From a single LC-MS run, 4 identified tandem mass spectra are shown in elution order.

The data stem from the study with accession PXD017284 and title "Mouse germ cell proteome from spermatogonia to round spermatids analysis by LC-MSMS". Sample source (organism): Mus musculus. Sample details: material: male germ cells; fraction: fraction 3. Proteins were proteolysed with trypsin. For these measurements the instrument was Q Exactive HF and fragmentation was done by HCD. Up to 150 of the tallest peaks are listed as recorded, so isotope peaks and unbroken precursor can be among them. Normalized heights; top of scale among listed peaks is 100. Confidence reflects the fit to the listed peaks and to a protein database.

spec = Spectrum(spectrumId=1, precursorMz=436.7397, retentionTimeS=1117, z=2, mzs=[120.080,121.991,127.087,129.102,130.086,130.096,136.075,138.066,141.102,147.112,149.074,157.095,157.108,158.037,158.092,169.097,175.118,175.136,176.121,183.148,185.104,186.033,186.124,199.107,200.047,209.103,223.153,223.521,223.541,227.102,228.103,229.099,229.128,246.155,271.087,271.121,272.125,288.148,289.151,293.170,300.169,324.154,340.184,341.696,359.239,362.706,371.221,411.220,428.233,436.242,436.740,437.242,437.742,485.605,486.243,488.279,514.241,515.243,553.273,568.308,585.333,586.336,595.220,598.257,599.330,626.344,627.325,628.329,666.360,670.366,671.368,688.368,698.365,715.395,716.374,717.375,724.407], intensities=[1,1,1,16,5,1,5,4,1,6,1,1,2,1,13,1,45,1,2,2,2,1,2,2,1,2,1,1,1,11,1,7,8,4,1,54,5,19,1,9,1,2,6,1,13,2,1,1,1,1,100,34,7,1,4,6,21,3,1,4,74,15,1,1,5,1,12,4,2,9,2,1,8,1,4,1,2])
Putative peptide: MRPEIAR
Estimated confidence: almost certain
Monoisotopic mass: 871.4698 Da | Bond coverage: 6 of 6
Assignments: 157.11 y1-H2O; 158.09 y1-NH3; 175.12 y1; 176.12 y1 isotope; 199.11 int(PE-CO); 227.10 int(PE); 228.10 int(PE) isotope; 229.13 y2-NH3; 246.16 y2; 271.12 b2-NH3; 272.13 b2-NH3 isotope; 288.15 b2; 289.15 b2 isotope; 293.17 y5++; 340.18 int(PEI); 359.24 y3; 362.71 y6-NH3++; 371.22 y6++; 411.22 int(PEIA); 436.74 prec++; 437.24 prec++ isotope; 437.74 prec++ 2nd isotope; 488.28 y4; 514.24 b4; 515.24 b4 isotope; 568.31 y5-NH3; 585.33 y5; 586.34 y5 isotope; 599.33 a5; 627.33 b5; 628.33 b5 isotope; 670.37 a6; 671.37 a6 isotope; 698.37 b6; 724.41 y6-NH3

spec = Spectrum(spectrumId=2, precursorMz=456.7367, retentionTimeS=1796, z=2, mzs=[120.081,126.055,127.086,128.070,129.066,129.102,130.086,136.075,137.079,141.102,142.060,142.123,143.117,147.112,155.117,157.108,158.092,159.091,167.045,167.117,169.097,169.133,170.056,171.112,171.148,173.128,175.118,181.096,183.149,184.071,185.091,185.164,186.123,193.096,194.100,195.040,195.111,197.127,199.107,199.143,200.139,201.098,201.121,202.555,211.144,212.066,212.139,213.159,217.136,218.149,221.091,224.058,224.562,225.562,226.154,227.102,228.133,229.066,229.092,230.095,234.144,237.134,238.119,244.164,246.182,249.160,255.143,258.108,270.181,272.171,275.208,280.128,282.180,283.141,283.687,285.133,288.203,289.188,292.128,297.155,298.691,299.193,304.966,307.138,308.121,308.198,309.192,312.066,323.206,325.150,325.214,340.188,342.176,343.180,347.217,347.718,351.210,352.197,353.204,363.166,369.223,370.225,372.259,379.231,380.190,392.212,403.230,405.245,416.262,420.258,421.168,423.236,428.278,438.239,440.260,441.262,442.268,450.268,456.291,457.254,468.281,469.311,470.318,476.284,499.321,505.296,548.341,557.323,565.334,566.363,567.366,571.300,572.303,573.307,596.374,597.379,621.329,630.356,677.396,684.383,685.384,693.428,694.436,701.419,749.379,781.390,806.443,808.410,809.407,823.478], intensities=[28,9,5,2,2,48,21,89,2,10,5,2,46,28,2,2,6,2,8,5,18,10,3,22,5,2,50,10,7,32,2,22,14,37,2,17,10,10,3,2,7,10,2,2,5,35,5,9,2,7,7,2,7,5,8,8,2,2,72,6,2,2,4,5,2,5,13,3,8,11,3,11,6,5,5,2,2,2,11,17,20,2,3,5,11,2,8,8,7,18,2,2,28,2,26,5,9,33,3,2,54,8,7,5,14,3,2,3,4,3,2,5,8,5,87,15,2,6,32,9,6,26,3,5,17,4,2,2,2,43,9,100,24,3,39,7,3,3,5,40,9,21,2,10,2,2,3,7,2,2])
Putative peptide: NNLMAPPR
Estimated confidence: almost certain
Monoisotopic mass: 911.4647 Da | Bond coverage: 6 of 7
Assignments: 157.11 y1-H2O; 158.09 y1-NH3; 175.12 y1; 201.10 a2; 212.07 b2-NH3; 229.09 b2; 230.10 b2 isotope; 255.14 y2-NH3; 272.17 y2; 325.15 b3-NH3; 342.18 b3; 343.18 b3 isotope; 351.21 y3-H2O; 352.20 y3-NH3; 353.20 y3-NH3 isotope; 369.22 y3; 370.23 y3 isotope; 423.24 y4-NH3; 440.26 y4; 441.26 y4 isotope; 442.27 y4 2nd isotope; 571.30 y5; 572.30 y5 isotope; 573.31 y5 2nd isotope; 684.38 y6; 685.38 y6 isotope
Likely co-fragmented peptide: AVVIYQEPPPKK [z=3] - 147.11 y1; 171.11 b2; 270.18 b3; 275.21 y2; 372.26 y3; 469.31 y4; 566.36 y5

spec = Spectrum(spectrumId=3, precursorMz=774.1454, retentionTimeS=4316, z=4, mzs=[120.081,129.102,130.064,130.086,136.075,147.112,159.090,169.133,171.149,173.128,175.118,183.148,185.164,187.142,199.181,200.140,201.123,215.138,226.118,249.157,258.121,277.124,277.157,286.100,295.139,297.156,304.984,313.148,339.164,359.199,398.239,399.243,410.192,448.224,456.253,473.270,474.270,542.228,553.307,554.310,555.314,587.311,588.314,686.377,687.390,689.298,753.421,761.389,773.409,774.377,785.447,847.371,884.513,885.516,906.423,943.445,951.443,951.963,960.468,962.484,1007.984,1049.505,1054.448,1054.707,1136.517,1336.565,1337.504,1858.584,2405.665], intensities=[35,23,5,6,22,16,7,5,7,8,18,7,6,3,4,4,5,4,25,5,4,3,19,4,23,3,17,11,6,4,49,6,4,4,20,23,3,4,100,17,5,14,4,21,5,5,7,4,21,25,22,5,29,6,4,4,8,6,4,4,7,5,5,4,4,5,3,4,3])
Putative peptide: AWLHNSETDQENIHLLLTPQSLPPPSR
Estimated confidence: highly likely
Monoisotopic mass: 3092.5679 Da | Bond coverage: 9 of 26
Assignments: 159.09 W immonium; 175.12 y1; 258.12 b2; 277.16 y5++; 295.14 int(PQS-H2O); 313.15 int(PQS); 359.20 y3; 456.25 y4; 553.31 y5; 554.31 y5 isotope; 555.31 y5 2nd isotope; 753.42 y7; 951.44 b16++; 1007.98 b17++; 1049.51 b18-H2O++; 1054.45 b9

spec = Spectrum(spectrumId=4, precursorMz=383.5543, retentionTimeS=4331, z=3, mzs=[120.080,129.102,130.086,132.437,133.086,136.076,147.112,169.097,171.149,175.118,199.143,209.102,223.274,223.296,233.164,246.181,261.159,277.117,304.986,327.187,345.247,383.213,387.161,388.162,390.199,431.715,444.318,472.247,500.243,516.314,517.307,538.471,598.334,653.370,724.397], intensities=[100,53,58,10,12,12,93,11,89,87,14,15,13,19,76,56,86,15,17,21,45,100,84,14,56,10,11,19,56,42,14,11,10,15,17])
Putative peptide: LFEISDVVVK
Estimated confidence: almost certain
Monoisotopic mass: 1147.6489 Da | Bond coverage: 6 of 9
Assignments: 120.08 F immonium; 129.10 y1-H2O; 130.09 y1-NH3; 147.11 y1; 171.15 int(VV-CO); 199.14 int(VV); 233.16 a2; 246.18 y2; 261.16 b2; 277.12 int(FE); 345.25 y3; 390.20 b3; 444.32 y4
Likely co-fragmented peptide: DRDLLVVAHDLIR [z=4] - 175.12 y1; 387.16 b3; 500.24 b4; 516.31 y4; 653.37 y5